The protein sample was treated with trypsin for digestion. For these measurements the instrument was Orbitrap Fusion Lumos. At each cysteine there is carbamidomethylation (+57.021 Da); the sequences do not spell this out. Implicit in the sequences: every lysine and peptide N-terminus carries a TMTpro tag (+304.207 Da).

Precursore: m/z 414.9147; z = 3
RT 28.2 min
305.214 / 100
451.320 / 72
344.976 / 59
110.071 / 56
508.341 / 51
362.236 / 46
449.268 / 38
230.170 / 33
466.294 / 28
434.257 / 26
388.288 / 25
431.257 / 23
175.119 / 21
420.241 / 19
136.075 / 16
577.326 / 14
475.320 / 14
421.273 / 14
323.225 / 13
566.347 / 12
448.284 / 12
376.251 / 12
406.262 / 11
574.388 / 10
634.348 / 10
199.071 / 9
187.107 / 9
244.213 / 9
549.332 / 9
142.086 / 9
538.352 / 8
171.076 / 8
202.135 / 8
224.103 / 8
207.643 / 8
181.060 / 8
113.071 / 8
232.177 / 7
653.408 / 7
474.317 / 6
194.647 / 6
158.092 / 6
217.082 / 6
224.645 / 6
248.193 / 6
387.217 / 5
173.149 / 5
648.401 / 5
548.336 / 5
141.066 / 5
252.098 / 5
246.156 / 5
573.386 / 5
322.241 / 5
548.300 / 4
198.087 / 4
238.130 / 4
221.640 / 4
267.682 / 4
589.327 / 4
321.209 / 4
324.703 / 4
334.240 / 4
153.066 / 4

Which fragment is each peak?
305.214 (tag ion), 451.320 (y(1)), 508.341 (y(2)), 362.236 (b(1)), 449.268 (b(2)), 431.257 (b(2)-H2O), 577.326 (b(3)), 421.273 (a(2)), 634.348 (b(4)), 549.332 (a(3)), 648.401 (y(4)-H2O), 324.703 (y(4)-H2O++), 334.240 (a(1))

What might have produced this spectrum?
GSQGTGK [very high, 99%]

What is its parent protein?
ATP-dependent 6-phosphofructokinase, platelet type (Pfkp, Q9WUA3), residues 702 to 708.

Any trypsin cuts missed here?
No, none.

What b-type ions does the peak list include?
b1, b2, b3 and b4.